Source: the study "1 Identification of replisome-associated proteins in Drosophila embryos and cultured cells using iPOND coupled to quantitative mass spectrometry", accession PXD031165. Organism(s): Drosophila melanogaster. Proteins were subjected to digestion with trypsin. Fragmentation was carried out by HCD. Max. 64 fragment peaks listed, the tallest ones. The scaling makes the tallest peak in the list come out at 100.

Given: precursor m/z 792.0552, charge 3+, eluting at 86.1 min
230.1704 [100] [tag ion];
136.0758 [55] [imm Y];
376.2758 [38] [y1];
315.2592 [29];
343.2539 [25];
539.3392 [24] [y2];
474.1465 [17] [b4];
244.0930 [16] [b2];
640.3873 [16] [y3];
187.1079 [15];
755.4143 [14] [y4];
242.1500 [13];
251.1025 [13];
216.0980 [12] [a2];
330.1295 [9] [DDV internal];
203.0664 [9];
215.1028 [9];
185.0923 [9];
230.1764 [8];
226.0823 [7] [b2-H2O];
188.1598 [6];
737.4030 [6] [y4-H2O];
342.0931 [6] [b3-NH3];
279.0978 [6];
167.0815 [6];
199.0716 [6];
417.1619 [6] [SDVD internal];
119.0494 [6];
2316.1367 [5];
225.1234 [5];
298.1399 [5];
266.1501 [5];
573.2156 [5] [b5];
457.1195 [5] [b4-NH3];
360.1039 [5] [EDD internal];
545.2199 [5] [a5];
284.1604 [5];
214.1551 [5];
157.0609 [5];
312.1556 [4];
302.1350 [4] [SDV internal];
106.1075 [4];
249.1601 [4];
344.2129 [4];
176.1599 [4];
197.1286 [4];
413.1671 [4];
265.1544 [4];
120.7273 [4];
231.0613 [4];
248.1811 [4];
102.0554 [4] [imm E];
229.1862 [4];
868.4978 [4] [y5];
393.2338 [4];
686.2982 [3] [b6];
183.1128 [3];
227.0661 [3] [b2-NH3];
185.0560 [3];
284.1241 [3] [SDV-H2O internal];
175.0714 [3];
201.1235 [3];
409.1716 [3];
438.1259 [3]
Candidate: NEDDVLQLSDVDYLDTYK(+229.16)
Confidence: 0.99
Other possibilities: none
Elemental formula: C101[13C]4H161N22[15N]O39
Mass error: +0.5 ppm
Backbone bonds with an ion: 9 of 17
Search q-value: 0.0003
Protein's organism: Drosophila melanogaster
Precursor neutral mass: 2373.144 Da